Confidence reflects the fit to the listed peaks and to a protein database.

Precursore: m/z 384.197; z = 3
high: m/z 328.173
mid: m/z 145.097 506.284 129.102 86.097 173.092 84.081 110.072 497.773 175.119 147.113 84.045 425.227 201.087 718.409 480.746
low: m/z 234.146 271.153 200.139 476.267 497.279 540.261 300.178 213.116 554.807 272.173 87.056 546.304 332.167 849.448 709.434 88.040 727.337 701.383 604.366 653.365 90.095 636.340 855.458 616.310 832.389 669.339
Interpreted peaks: y1 at 147.113; y2 at 234.146; y5 at 604.366; y6 at 718.409; y7 at 849.448; y7++ at 425.227; b2 at 173.092; y1-H2O at 129.102; y6-NH3 at 701.383; y8-H2O++ at 480.746; a2 at 145.097; E-H2O immonium at 84.045; K-NH3 immonium at 84.081; L/I immonium at 86.097; N immonium at 87.056
Proposed peptide: TAEMNEKLSK
Certainty: 99%
PTMs: none
Theoretical neutral mass: 1149.5700 Da
Matched intensity: 42%
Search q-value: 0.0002
Taxon: Mus musculus

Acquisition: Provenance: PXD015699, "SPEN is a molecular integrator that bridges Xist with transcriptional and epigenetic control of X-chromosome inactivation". The sample material stems from Mus musculus. The sample: material: nuclear extract; extract: GFP-trap immunoprecipitate. Proteins were cut into peptides with trypsin. Fragmentation was carried out by HCD, with Q Exactive HF-X as the instrument.